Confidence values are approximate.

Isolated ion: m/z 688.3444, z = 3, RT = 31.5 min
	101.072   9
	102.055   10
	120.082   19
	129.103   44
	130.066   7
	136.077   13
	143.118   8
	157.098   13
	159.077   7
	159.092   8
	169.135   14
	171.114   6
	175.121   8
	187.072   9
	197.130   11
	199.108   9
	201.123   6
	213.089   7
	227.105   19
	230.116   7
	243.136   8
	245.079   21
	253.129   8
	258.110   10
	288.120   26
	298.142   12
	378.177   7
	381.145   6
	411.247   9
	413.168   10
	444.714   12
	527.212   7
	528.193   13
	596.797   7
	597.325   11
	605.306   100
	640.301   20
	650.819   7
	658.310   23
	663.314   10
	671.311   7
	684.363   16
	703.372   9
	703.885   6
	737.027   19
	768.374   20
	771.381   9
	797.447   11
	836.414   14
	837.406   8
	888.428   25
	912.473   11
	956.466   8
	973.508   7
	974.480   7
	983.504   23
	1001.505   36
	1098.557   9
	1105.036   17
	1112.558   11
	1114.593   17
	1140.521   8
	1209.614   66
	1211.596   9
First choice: QETGELPVPEADLSWHVR
P(correct): 90%
Other possibilities: none
PTMs: none | Monoisotopic mass: 2062.0120 Da | Precursor error: -0.3 ppm | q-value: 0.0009 | From protein: DUF1156 domain-containing protein (GFC01_12360, A0A6N7ISJ9) | Position in protein: 247-264 | Measured neutral mass: 2062.011 Da
Labelled peaks:
	101.072   9 <a1>
	102.055   10 <imm. E>
	120.082   19 <unassigned>
	129.103   44 <unassigned>
	130.066   7 <unassigned>
	136.077   13 <unassigned>
	143.118   8 <unassigned>
	157.098   13 <unassigned>
	159.077   7 <internal TG>
	159.092   8 <imm. W>
	169.135   14 <internal PV-28>
	171.114   6 <unassigned>
	175.121   8 <y1>
	187.072   9 <internal GE>
	197.130   11 <internal PV>
	199.108   9 <internal PE-28>
	201.123   6 <internal LS>
	213.089   7 <unassigned>
	227.105   19 <internal PE>
	230.116   7 <a2>
	243.136   8 <internal EL>
	245.079   21 <unassigned>
	253.129   8 <unassigned>
	258.110   10 <b2>
	288.120   26 <internal ETG>
	298.142   12 <internal PEA>
	378.177   7 <unassigned>
	381.145   6 <unassigned>
	411.247   9 <y3>
	413.168   10 <internal PEAD>
	444.714   12 <unassigned>
	527.212   7 <b5-18>
	528.193   13 <b5-17>
	596.797   7 <y10-17^2>
	597.325   11 <y4>
	605.306   100 <y10^2>
	640.301   20 <b6-18>
	650.819   7 <unassigned>
	658.310   23 <b6>
	663.314   10 <unassigned>
	671.311   7 <unassigned>
	684.363   16 <y5>
	703.372   9 <y12^2>
	703.885   6 <unassigned>
	737.027   19 <unassigned>
	768.374   20 <unassigned>
	771.381   9 <unassigned>
	797.447   11 <y6>
	836.414   14 <b8-18>
	837.406   8 <b8-17>
	888.428   25 <unassigned>
	912.473   11 <y7>
	956.466   8 <unassigned>
	973.508   7 <unassigned>
	974.480   7 <unassigned>
	983.504   23 <y8>
	1001.505   36 <unassigned>
	1098.557   9 <unassigned>
	1105.036   17 <unassigned>
	1112.558   11 <y9>
	1114.593   17 <unassigned>
	1140.521   8 <unassigned>
	1209.614   66 <y10>
	1211.596   9 <unassigned>

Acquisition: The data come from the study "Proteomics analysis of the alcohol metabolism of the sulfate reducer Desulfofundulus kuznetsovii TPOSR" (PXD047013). Species: Desulfofundulus sp. TPOSR. The protease here was trypsin. Instrument: Orbitrap Exploris 480, HCD.